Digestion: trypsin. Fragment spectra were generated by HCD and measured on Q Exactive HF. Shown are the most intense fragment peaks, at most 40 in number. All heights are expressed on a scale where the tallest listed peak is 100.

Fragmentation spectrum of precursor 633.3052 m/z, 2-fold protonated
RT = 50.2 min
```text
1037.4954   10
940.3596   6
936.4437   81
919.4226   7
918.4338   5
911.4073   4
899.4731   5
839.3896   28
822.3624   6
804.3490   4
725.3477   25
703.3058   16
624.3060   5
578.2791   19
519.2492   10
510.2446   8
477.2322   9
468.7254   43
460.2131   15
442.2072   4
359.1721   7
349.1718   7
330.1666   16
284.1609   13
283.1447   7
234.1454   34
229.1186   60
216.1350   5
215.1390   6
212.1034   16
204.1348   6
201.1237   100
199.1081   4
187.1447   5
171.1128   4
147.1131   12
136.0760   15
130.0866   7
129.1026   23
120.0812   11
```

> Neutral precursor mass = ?
Neutral mass: 1264.596 Da; formula: (m/z − 1.00728) × 2.

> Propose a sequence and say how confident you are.
DLTPNFTQDSK (very strong)

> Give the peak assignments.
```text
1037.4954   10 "y9"
940.3596   6 "n/a"
936.4437   81 "y8"
919.4226   7 "y8-NH3"
918.4338   5 "y8-H2O"
911.4073   4 "n/a"
899.4731   5 "n/a"
839.3896   28 "y7"
822.3624   6 "y7-NH3"
804.3490   4 "n/a"
725.3477   25 "y6"
703.3058   16 "int(PNFTQD)"
624.3060   5 "p-H2O++"
578.2791   19 "y5"
519.2492   10 "y9++"
510.2446   8 "y9-H2O++"
477.2322   9 "y4"
468.7254   43 "y8++"
460.2131   15 "y8-NH3++"
442.2072   4 "n/a"
359.1721   7 "int(PNF)"
349.1718   7 "y3"
330.1666   16 "b3"
284.1609   13 "n/a"
283.1447   7 "n/a"
234.1454   34 "y2"
229.1186   60 "b2"
216.1350   5 "y2-H2O"
215.1390   6 "int(LT)"
212.1034   16 "int(PN)"
204.1348   6 "n/a"
201.1237   100 "a2"
199.1081   4 "int(TP)"
187.1447   5 "int(LT-CO)"
171.1128   4 "int(TP-CO)"
147.1131   12 "y1"
136.0760   15 "n/a"
130.0866   7 "y1-NH3"
129.1026   23 "y1-H2O"
120.0812   11 "immonium F"
```

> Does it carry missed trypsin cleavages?
There are none.